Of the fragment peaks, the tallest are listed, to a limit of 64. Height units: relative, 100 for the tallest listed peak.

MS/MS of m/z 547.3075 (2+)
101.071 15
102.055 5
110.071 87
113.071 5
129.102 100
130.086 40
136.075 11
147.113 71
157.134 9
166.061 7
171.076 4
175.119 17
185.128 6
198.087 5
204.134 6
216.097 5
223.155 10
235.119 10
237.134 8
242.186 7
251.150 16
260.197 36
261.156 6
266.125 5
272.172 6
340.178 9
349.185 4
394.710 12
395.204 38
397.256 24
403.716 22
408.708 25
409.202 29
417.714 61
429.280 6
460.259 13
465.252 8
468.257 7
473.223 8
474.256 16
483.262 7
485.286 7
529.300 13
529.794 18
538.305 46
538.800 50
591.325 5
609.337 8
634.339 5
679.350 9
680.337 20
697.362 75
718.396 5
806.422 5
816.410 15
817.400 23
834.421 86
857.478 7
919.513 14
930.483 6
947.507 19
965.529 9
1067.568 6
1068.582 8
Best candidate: QSLRPDHIK
Estimated confidence: near certain
Modified residues: none; Error: -3.2 ppm; Matched intensity: 77%; Bonds covered: 5 of 8; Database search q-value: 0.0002; Residues the ladder does not order: Q1-S2, L3-R4, P5-D6
Matched peaks: a1 = 101.071; immonium H = 110.071; y1-H2O = 129.102; y1-NH3 = 130.086; y1 = 147.113; b2-H2O = 198.087; b2 = 216.097; internal HI-CO = 223.155; y2-H2O = 242.186; internal HI = 251.150; y2 = 260.197; b6-H2O^2+ = 340.178; b6^2+ = 349.185; y3 = 397.256; b7-H2O^2+ = 408.708; b7-NH3^2+ = 409.202; b7^2+ = 417.714; b8-H2O^2+ = 465.252; b4-NH3 = 468.257; b8^2+ = 474.256; b4 = 485.286; precursor-H2O^2+ = 538.305; precursor-NH3^2+ = 538.800; y5-H2O = 591.325; y5 = 609.337; b6-H2O = 679.350; b6-NH3 = 680.337; b6 = 697.362; a7 = 806.422; b7-H2O = 816.410; b7-NH3 = 817.400; b7 = 834.421; a8 = 919.513; b8-NH3 = 930.483; b8 = 947.507

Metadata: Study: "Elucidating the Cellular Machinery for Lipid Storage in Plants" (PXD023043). The sample comes from Nicotiana benthamiana. The protease used was trypsin. Mass spectrometer: Q Exactive.